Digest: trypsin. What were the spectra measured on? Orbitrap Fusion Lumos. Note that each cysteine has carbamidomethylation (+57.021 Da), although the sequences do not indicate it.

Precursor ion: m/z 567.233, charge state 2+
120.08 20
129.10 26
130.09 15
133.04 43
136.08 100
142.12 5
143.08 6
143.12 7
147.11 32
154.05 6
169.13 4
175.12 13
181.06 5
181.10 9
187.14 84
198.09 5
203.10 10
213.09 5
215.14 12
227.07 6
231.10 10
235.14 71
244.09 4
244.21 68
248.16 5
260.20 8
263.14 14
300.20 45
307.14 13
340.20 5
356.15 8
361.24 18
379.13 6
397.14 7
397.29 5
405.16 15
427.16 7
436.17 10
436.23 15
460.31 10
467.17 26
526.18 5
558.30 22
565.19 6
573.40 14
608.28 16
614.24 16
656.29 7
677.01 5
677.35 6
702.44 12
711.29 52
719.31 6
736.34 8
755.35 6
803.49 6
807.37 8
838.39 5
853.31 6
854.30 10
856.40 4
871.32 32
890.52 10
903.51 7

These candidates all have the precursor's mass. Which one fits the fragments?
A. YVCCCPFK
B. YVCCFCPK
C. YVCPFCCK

Choose C, YVCPFCCK. Matched fragment ions of the b and y series: 6 for A, 6 for B and 9 for C.

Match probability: 0.99
Peak identities: 120.08: imm(F), 129.10: y1-H2O, 130.09: y1-NH3, 133.04: imm(C(cam)), 136.08: imm(Y), 147.11: y1, 235.14: a2, 263.14: b2, 307.14: y2, 356.15: y5 2+, 405.16: b3-H2O, 436.17: y6 2+, 467.17: y3, 565.19: internal CPFC, 614.24: y4, 711.29: y5, 854.30: y6-NH3, 871.32: y6
Another precursor seems to contribute: QDSTELVTIK [z=2] - 244.09: b2, 260.20: y2, 361.24: y3, 460.31: y4, 573.40: y5, 702.44: y6, 803.49: y7, 890.52: y8